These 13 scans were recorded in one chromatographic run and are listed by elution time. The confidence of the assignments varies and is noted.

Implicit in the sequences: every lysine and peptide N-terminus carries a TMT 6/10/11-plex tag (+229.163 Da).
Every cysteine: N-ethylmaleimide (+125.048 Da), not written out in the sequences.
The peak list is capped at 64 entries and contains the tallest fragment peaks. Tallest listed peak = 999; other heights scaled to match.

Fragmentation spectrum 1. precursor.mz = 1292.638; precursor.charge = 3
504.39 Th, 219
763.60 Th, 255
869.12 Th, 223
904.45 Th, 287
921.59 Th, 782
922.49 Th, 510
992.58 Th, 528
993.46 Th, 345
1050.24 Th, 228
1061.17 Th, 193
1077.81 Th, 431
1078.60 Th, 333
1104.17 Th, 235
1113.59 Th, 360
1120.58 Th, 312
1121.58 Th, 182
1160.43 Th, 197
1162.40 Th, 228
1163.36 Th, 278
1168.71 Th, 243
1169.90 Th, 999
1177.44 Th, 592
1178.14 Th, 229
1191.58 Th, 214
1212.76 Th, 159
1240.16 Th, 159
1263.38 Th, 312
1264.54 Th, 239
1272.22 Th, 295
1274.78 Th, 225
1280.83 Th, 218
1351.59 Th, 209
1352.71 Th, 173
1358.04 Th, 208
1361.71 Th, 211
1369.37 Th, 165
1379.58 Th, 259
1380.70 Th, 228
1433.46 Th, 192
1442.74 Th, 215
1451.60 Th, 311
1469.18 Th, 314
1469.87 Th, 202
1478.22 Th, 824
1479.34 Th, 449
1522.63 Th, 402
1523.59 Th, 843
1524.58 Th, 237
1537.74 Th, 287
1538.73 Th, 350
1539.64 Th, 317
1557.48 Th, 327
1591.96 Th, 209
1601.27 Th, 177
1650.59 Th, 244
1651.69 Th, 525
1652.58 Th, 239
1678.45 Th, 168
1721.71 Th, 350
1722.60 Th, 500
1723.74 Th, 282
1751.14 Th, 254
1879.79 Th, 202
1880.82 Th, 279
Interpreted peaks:
504.39 y2
921.59 y7
992.58 y8
1120.58 y9
1191.58 y10
1379.58 y12
1537.74 y14
1077.81 y21(2+)
1113.59 y22(2+)
1177.44 y23(2+)
1358.04 y27(2+)
904.45 b7
1162.40 b9
1451.60 b12
1522.63 b13
1650.59 b14
1721.71 b15
1879.79 b17
1169.90 b22(2+)
1442.74 b28(2+)
1478.22 b29(2+)
1557.48 b31(2+)
1651.69 b33(2+)
1751.14 b35(2+)
1361.71 y12-18
1168.71 y23-18(2+)
1061.17 b20-18(2+)
1240.16 b24-18(2+)
1469.18 b29-18(2+)
1263.38 y25(2+) or b10
922.49 y7 isotope
993.46 y8 isotope
1121.58 y9 isotope
1380.70 y12 isotope
1880.82 b17 isotope
Call: GETSATQEETSTAQAGTSTAQ(+0.98)AGTSTAQAGTSTAQK
Match confidence: uncertain
Could also be: GETSATQEETSTAQ(+0.98)AGTSTAQAGTSTAQAGTSTAQK (outside chance); GETSATQ(+0.98)EETSTAQAGTSTAQAGTSTAQAGTSTAQK (outside chance); GETSATQEETSTAQAGTSTAQAGTSTAQAGTSTAQK at M+1 (outside chance)

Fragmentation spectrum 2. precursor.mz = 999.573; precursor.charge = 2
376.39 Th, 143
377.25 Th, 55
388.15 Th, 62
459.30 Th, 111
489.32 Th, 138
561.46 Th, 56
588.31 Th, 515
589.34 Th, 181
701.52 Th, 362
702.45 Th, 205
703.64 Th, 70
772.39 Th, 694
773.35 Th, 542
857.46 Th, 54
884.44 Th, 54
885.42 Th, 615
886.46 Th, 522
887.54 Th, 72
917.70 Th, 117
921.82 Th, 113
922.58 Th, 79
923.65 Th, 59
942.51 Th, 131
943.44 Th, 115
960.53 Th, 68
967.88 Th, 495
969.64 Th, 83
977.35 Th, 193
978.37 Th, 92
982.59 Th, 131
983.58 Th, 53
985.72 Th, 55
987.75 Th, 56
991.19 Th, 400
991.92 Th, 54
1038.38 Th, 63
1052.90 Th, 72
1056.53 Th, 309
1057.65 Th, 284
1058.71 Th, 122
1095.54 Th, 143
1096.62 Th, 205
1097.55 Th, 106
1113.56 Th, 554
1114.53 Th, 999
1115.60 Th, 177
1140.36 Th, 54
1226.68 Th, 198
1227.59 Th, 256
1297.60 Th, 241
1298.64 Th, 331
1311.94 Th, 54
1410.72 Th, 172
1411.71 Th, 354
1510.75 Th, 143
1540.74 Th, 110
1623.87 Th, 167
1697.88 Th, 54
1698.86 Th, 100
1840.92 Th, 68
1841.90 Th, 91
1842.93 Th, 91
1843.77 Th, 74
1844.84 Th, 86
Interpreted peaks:
376.39 y1
489.32 y2
1056.53 y7
1113.56 y8
1226.68 y9
1297.60 y10
1410.72 y11
1697.88 y14
388.15 b2
459.30 b3
701.52 b5
772.39 b6
885.42 b7
942.51 b8
1095.54 y8-18
1096.62 y8-17
857.46 a7
588.31 b4 or y3
702.45 b5 isotope
1097.55 y8-17 isotope
Call: ASAELALGENNE(-18.01)VLK
Match confidence: uncertain
Could also be: ASAELALGE(-18.01)NNEVLK (uncertain)
Same sequence; the site is what is uncertain.

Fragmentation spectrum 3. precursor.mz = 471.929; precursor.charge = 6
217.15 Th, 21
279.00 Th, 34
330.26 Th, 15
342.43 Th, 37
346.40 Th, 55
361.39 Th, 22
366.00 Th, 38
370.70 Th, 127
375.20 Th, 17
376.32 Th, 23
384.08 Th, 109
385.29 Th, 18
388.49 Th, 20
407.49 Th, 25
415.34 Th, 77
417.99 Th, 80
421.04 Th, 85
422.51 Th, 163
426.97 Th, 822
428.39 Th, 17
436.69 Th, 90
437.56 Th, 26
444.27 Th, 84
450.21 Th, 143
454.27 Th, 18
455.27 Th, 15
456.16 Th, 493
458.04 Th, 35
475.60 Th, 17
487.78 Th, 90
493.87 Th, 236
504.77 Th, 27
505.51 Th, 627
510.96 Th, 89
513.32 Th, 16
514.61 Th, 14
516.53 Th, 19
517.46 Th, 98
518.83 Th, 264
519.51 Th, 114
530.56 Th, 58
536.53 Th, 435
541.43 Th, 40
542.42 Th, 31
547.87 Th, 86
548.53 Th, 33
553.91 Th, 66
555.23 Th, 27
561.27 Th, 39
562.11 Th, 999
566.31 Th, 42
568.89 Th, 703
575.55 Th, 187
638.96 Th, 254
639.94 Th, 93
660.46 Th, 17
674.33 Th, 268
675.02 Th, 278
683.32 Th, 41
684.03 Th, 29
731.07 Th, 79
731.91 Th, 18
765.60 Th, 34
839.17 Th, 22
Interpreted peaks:
376.32 y1
361.39 y4(2+)
417.99 y5(2+)
518.83 y7(2+)
575.55 y8(2+)
493.87 y11(3+)
517.46 y12(3+)
536.53 y13(3+)
568.89 y14(3+)
505.51 b7(2+)
562.11 b8(2+)
674.33 b11(2+)
839.17 b14(2+)
638.96 b10(2+) or y16-18(3+)
Call: AVEHLDDLPGALSELSDLHAHK at M+1
Match confidence: secure
Could also be: none in contention

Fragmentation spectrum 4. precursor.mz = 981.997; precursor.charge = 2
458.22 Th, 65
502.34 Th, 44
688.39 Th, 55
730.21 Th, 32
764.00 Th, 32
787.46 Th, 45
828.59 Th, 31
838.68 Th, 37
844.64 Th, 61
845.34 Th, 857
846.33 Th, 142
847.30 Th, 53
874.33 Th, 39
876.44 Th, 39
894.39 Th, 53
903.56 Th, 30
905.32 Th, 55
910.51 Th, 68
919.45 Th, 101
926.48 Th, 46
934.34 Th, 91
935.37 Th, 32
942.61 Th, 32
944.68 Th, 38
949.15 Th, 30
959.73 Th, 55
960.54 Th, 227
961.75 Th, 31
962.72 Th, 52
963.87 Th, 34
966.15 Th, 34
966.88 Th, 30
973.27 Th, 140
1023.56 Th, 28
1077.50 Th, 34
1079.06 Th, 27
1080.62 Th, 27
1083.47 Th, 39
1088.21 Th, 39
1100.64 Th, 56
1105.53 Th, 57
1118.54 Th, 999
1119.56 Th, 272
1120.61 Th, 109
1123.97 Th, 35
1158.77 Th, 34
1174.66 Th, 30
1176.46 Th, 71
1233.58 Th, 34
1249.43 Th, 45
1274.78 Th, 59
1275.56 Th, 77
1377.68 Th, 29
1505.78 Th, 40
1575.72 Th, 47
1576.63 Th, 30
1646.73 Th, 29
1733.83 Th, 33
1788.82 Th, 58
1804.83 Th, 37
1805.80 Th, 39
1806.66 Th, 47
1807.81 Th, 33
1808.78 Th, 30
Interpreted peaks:
458.22 y4
688.39 y6
787.46 y7
1118.54 y10
1233.58 y11
1575.72 y13
1646.73 y14
502.34 b3
730.21 b4
845.34 b5
1105.53 b7
1176.46 b8
1275.56 b9
1505.78 b11
1788.82 b14
1100.64 y10-18
1077.50 a7
973.27 p-18(2+)
846.33 b5 isotope
1119.56 y10 isotope
Call: SANCDPYAVTEAIVR
Match confidence: secure
Could also be: none in contention

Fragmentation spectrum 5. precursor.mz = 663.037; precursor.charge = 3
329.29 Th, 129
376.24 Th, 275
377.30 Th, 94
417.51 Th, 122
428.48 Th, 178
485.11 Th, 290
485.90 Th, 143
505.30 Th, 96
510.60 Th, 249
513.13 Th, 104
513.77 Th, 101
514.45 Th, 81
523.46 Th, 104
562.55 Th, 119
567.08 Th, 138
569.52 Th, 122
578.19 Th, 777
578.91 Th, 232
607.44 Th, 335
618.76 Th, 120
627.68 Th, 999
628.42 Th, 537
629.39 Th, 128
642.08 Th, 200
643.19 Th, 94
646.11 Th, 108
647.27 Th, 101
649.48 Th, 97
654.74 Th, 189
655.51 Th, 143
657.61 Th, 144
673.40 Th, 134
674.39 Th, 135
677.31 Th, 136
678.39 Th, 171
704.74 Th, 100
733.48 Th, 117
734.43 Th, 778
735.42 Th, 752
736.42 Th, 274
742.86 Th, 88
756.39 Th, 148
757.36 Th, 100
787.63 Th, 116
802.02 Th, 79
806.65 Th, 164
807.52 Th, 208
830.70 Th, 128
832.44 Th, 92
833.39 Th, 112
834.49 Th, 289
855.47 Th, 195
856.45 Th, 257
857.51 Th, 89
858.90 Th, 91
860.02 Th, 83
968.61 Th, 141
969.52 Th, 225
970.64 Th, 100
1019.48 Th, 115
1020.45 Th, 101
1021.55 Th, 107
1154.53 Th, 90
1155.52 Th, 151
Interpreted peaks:
376.24 y1
523.46 y2
677.31 y4
734.43 y5
833.39 y6
1019.48 y8
567.08 y9(2+)
673.40 y11(2+)
329.29 b1
756.39 b5
855.47 b6
968.61 b7
513.77 b8(2+)
1154.53 b9
578.19 b9(2+)
627.68 b10(2+)
806.65 b14(2+)
505.30 y2-18
607.44 y10-18(2+)
377.30 y1 isotope
Call: VPSENVLGEVGD(-18.01)GFK
Match confidence: probable
Could also be: none in contention

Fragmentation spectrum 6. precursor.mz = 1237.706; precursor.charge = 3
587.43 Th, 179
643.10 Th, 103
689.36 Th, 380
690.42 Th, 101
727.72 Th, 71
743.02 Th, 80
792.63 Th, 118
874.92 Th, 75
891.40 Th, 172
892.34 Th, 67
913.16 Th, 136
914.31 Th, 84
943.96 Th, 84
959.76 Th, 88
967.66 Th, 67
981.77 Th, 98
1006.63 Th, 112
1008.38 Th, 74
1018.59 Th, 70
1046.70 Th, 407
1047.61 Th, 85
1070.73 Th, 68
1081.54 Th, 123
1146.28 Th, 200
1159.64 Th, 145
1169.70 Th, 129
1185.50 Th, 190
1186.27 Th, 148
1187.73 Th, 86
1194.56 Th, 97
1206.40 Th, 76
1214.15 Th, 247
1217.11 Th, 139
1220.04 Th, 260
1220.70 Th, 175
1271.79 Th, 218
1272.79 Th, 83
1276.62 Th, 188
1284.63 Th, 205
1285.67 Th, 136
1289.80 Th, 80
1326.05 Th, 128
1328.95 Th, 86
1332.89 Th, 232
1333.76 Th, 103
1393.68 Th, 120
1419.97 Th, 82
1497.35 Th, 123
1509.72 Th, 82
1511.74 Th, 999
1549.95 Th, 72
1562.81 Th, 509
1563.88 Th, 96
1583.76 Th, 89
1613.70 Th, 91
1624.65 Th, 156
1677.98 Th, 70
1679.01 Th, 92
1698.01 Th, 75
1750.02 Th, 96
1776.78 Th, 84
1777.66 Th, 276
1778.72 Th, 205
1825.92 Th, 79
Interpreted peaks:
689.36 y4
1046.70 y5
1159.64 y6
1272.79 y7
1419.97 y8
1677.98 y10
874.92 y11(2+)
943.96 y12(2+)
1214.15 y17(2+)
1271.79 y18(2+)
1393.68 y20(2+)
1562.81 y23(2+)
587.43 b1
1169.70 b6
1284.63 b7
643.10 b7(2+)
1583.76 b10
792.63 b10(2+)
1825.92 b12
1220.04 b17(2+)
1276.62 b18(2+)
1511.74 b20(2+)
1679.01 b11-18
690.42 y4 isotope
1047.61 y5 isotope
1285.67 b7 isotope
Call: KPLQEDDVAEIQ(+0.98)HAEEFLIKPESK
Match confidence: uncertain
Could also be: KPLQEDDVAEIQHAEEFLIKPESK at M+1 (outside chance)
Deamidation and a 13C precursor both add about 1 Da.

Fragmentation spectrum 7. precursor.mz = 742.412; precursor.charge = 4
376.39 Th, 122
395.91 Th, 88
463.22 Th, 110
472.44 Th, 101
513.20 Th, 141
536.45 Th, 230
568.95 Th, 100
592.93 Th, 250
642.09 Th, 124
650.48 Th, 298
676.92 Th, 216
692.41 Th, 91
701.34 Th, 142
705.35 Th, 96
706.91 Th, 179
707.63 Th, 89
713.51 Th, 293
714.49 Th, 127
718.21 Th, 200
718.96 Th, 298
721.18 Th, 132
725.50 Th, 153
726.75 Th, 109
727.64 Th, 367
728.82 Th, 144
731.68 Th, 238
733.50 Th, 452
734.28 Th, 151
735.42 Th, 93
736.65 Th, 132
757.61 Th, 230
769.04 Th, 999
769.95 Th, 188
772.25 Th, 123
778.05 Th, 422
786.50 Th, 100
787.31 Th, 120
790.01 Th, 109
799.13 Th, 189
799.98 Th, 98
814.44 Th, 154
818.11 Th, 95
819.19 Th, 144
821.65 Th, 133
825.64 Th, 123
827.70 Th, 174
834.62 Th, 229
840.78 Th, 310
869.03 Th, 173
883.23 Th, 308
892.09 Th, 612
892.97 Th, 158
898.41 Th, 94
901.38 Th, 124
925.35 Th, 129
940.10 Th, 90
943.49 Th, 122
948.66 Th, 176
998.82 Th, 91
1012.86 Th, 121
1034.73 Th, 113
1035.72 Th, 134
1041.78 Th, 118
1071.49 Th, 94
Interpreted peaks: no assignments
Call: no peptide assigned

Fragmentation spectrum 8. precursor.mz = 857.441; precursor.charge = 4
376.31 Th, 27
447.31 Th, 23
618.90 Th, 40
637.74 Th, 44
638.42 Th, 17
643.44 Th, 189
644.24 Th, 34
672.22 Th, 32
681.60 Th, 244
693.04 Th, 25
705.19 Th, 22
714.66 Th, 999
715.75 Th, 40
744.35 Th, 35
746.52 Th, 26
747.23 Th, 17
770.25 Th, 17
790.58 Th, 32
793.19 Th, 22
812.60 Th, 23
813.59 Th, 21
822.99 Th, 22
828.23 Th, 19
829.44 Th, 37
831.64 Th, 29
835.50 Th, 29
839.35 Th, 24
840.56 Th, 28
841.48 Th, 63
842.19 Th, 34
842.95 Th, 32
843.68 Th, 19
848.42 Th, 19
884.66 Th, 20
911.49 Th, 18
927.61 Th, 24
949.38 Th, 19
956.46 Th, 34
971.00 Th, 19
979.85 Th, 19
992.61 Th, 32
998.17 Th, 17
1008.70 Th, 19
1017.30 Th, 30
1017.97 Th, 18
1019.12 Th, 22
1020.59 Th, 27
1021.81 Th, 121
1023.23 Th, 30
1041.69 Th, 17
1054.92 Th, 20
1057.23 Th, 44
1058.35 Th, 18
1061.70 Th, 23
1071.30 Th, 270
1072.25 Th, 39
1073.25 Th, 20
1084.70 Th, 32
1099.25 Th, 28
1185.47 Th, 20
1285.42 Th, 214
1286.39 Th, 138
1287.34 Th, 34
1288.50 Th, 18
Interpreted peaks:
829.44 y6
1057.23 y7
1285.42 y9
643.44 y9(2+)
927.61 b12(2+)
1021.81 b14(2+)
681.60 b14(3+)
1071.30 b15(2+)
714.66 b15(3+)
1058.35 y7 isotope
1286.39 y9 isotope
Call: LDREEIKPVMALGMVPMCSYQM(+15.99)ER at M+1
Match confidence: probable
Could also be: LDREEIKPVMALGMVPM(+15.99)CSYQMER at M+1 (outside chance)
Same sequence; the site is what is uncertain.

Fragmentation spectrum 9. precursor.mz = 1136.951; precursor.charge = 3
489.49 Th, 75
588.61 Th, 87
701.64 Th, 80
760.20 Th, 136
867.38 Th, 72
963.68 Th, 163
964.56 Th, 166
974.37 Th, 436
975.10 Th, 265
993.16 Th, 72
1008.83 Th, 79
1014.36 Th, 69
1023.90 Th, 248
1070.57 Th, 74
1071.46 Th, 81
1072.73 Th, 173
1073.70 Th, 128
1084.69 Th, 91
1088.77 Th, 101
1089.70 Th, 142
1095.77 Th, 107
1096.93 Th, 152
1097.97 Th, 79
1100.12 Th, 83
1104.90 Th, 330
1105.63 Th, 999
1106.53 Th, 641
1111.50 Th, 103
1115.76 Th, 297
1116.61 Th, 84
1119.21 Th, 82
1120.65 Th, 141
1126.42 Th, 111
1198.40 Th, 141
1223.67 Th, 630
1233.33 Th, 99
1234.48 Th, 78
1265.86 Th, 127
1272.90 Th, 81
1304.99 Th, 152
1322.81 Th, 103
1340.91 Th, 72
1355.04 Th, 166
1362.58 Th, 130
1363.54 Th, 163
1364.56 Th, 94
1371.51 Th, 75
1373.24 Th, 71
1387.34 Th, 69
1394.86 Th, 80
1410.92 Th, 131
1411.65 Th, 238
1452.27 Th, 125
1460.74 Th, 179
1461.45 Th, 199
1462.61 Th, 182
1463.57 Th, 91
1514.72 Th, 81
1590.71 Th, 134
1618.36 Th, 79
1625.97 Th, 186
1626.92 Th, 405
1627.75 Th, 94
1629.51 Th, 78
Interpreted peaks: no assignments
Call: unidentified

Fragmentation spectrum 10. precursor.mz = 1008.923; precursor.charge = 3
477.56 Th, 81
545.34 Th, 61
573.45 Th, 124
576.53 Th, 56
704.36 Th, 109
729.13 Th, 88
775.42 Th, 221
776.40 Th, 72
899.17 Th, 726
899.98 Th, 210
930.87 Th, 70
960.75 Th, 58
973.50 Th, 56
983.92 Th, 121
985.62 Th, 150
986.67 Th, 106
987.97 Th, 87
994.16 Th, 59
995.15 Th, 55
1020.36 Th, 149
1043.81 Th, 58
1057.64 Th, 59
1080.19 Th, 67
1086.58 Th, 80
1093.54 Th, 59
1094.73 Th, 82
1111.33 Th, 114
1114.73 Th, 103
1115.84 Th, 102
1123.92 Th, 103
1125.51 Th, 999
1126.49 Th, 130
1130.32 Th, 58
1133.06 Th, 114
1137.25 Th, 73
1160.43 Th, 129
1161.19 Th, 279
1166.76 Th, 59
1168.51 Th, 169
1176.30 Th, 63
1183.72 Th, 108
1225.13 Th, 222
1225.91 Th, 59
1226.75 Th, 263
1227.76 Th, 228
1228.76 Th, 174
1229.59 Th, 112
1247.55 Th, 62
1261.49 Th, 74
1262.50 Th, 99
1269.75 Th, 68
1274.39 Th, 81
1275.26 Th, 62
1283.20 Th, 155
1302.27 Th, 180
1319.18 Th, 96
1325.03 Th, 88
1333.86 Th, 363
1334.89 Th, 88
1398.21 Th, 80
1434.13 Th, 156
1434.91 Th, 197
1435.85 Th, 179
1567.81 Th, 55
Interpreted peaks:
477.56 y2
576.53 y3
960.75 y7
1057.64 y8
1114.73 y9
1567.81 y13
1020.36 y17(2+)
1125.51 y19(2+)
1283.20 y22(2+)
573.45 b3
704.36 b4
775.42 b5
985.62 b7
729.13 b11(2+)
899.17 b14(2+)
983.92 b16(2+)
1133.06 b19(2+)
1168.51 b20(2+)
1225.13 b21(2+)
1274.39 b22(2+)
545.34 a3
776.40 b5 isotope
986.67 b7 isotope
Call: ETLMAPIPFARPQDLGPTVAIVTK at M+1
Match confidence: probable
Could also be: none in contention

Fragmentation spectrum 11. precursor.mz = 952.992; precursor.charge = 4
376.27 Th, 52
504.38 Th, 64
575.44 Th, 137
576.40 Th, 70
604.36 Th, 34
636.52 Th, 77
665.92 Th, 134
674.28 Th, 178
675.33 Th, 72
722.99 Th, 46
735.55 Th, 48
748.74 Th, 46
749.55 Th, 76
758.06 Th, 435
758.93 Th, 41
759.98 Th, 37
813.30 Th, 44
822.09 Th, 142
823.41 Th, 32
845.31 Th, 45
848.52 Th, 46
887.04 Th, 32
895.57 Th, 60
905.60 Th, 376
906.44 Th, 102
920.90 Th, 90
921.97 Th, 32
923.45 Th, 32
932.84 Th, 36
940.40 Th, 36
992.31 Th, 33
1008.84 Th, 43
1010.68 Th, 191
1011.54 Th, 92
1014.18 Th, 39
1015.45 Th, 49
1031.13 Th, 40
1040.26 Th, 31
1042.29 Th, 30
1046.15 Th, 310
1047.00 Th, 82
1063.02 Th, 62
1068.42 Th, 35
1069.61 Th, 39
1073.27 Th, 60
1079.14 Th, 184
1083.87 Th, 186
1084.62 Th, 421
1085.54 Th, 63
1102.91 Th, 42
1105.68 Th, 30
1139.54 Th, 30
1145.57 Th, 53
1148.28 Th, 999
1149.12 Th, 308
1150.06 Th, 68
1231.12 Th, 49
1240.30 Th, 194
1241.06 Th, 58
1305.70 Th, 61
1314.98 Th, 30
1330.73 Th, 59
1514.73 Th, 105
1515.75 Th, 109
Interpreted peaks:
376.27 y1
504.38 y2
674.28 y4
1015.45 y7
1330.73 y10
665.92 y10(2+)
1514.73 y12
758.06 y12(2+)
822.09 y13(2+)
895.57 y14(2+)
848.52 b12(2+)
905.60 b13(2+)
1010.68 b15(2+)
1083.87 b16(2+)
1148.28 b17(2+)
1240.30 b19(2+)
575.44 y3 or a3
675.33 y4 isotope
1515.75 y12 isotope
Call: FILD(-18.01)GWHEMEPENPLFQPSPSMNNLVAQK
Match confidence: uncertain
Could also be: FILDGWHEME(-18.01)PENPLFQPSPSMNNLVAQK (outside chance); FILDGWHE(-18.01)MEPENPLFQPSPSMNNLVAQK (outside chance); FILDGWHEMEPE(-18.01)NPLFQPSPSMNNLVAQK (outside chance)
Same sequence; the site is what is uncertain.

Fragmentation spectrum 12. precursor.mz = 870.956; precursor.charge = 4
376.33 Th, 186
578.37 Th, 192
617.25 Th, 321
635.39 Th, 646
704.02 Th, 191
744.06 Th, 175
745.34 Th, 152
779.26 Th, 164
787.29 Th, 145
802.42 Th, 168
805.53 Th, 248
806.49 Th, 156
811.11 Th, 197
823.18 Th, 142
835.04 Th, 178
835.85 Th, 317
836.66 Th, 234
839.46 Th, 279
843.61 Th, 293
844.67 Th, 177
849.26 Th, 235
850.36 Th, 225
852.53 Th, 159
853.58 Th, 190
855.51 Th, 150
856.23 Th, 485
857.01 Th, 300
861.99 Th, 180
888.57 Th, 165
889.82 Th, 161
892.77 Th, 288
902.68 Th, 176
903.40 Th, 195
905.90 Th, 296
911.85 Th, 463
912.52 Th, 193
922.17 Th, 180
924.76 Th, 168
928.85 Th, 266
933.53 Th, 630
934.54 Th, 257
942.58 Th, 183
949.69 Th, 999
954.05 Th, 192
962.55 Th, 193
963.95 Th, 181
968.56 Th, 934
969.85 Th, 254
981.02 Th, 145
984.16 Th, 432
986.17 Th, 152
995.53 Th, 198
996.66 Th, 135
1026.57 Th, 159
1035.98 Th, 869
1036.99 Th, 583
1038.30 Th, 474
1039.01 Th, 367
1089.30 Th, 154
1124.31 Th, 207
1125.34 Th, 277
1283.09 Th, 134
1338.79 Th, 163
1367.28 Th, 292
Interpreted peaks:
376.33 y1
578.37 y3
635.39 y4
805.53 y6
995.53 y17(2+)
811.11 b11(2+)
889.82 b13(2+)
933.53 b14(2+)
1038.30 b16(2+)
1089.30 b17(2+)
1338.79 b21(2+)
1367.28 b22(2+)
617.25 y9(2+) or y4-18
806.49 y6 isotope
Call: VPVLDHWWQTETGSPITASCIGLGN(+0.98)SK
Match confidence: probable
Could also be: none in contention

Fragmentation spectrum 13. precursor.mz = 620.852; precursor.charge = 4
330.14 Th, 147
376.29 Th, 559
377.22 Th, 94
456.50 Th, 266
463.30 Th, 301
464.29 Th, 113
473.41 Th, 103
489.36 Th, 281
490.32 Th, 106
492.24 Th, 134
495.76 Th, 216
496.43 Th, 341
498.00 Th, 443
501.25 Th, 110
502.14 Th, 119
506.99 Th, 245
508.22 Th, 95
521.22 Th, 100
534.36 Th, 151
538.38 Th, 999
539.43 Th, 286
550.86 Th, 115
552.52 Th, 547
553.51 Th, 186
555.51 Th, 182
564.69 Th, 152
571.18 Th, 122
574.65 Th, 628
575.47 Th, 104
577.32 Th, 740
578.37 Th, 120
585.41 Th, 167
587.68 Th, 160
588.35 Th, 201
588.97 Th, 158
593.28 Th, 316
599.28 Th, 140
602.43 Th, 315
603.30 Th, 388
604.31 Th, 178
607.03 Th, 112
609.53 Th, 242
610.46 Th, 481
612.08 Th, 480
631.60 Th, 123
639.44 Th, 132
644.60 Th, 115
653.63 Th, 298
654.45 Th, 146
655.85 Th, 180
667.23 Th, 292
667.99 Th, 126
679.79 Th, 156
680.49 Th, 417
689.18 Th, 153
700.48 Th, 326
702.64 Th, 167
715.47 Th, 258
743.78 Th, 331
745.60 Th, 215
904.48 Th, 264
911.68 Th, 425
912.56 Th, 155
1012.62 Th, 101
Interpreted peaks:
376.29 y1
463.30 y2
610.46 y3
552.52 y8(2+)
631.60 y10(2+)
667.23 y11(2+)
702.64 y12(2+)
577.32 b3
653.63 b10(2+)
689.18 b11(2+)
745.60 b12(2+)
377.22 y1 isotope
578.37 b3 isotope
Call: YAICSALAASALPALVM(+15.99)SK at M+1
Match confidence: secure
Could also be: none in contention

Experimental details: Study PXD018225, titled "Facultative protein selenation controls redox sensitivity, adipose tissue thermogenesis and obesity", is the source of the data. Sample origin: Mus musculus. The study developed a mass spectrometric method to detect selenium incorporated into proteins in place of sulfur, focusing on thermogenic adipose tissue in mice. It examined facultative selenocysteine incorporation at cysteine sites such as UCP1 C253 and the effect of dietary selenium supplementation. The sample was digested using trypsin. Peptides were fragmented with CID and the spectra were recorded on LTQ Orbitrap Velos. Fragment m/z values are accurate only to about 0.5.